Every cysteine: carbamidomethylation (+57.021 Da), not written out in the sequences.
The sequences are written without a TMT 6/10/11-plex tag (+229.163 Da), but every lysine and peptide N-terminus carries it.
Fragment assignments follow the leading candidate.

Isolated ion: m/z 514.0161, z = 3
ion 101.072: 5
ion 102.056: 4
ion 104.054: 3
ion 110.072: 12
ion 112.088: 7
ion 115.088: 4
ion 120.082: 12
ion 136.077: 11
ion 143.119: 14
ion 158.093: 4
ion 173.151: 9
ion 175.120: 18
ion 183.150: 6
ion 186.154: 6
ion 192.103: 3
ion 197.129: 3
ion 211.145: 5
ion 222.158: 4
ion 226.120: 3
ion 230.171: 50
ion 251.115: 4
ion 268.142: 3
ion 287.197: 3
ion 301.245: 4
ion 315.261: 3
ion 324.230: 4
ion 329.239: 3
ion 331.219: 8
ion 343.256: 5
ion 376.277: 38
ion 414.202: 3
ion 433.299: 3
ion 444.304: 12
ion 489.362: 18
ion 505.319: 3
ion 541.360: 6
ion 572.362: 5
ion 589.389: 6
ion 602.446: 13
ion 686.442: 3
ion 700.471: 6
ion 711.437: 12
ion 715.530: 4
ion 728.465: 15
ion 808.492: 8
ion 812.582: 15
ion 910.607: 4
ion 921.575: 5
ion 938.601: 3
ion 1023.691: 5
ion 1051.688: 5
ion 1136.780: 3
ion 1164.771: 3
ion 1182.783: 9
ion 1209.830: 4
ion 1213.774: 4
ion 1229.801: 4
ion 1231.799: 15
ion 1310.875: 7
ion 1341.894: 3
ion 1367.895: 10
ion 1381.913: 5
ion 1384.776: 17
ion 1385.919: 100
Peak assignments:
- 376.277: y1 +K
- 489.362: y2 +I
- 602.446: y3 +L
- 715.530: y4 +L
- 812.582: y5 +P
- 1209.830: y8 +LQR
- 331.219: b1 +T
- 444.304: b2 +L
- 572.362: b3 +Q
- 728.465: b4 +R
- 938.601: b6 +PL
- 1051.688: b7 +L
- 1164.771: b8 +I
- 711.437: b4-NH3
- 808.492: b5-NH3
- 921.575: b6-NH3
- 700.471: a4
- 910.607: a6
- 1023.691: a7
- 1136.780: a8
- 324.230: int PLL
- 101.072: immonium Q
- 112.088: immonium R-NH3
- 230.171: intact tag
Sequences that fit:
* TLQRPLLIK (confidence 99%)
Elemental formula: C66[13C]8H132N16[15N]2O16 | Precursor error: -0.8 ppm | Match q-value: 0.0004 | Protein match: MoxR family ATPase (H16_A1118, Q0KCL2) | Precursor neutral mass: 1539.026 Da | Residues the ladder does not order: none

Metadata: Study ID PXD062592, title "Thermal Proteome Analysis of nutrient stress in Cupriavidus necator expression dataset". The specimen is from Cupriavidus necator H16. Sample details: strain: H16; material: cells. Enzyme used for proteolysis: trypsin. The measurements were made on Q Exactive. Multiply charged fragments may be listed at their singly charged m/z, since the data were charge-deconvoluted.